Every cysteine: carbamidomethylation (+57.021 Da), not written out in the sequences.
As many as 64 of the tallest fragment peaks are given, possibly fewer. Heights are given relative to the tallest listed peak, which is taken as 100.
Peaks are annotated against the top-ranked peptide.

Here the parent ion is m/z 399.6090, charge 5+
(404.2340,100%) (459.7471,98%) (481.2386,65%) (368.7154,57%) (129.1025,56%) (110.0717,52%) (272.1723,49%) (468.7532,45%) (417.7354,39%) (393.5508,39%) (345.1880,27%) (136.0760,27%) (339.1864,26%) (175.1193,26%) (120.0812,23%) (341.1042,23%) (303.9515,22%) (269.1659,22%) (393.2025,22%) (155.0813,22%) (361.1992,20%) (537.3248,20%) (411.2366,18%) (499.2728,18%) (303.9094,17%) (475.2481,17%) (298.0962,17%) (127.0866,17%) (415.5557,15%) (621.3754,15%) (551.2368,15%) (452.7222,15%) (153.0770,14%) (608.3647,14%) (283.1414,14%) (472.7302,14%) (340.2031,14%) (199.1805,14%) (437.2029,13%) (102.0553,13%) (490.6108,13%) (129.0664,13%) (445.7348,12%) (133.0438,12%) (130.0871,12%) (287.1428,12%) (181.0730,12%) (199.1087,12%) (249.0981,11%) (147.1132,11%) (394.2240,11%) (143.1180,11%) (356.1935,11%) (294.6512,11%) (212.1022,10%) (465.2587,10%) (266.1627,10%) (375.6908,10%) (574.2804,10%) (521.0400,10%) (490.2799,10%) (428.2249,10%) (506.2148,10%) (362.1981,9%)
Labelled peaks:
175.1193  y1
272.1723  y2
537.3248  y4
269.1659  y4++
608.3647  y5
340.2031  y6++
368.7154  y7++
404.2340  y8++
468.7532  y9++
345.1880  y10+++
415.5557  y13+++
181.0730  b1
341.1042  b2
551.2368  b4
375.6908  b6++
283.1414  b7+++
452.7222  b8++
481.2386  b9++
459.7471  y9-H2O++
472.7302  b9-NH3++
153.0770  a1
127.0866  internal-PG-CO
129.0664  internal-AG
155.0813  internal-PG
212.1022  internal-PGG
266.1627  internal-HK
499.2728  internal-CPLK
102.0553  E immonium
110.0717  H immonium
133.0438  C(cam) immonium
Sequence: (+43.01)-HCPLKAPGGPEAGAAHKPR
How sure: 90%
Other possibilities: n/a
Modifications: carbamylation on the N-terminus; Elemental formula: C85H136N30O24S; Error: +1.1 ppm; Share of listed intensity explained: 59%; Bond coverage: 15 of 18; Measured neutral mass: 1993.009 Da; Order not fixed by the main ion series: P3-L4, K5-A6, H16-K17

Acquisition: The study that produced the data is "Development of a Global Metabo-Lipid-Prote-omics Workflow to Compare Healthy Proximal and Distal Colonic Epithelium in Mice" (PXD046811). In terms of species, the sample is from Mus musculus. Conditions of this sample: genotype: wild type; health: healthy. The proteins were cleaved with trypsin. Acquisition details: instrument Q Exactive HF-X, fragmentation HCD.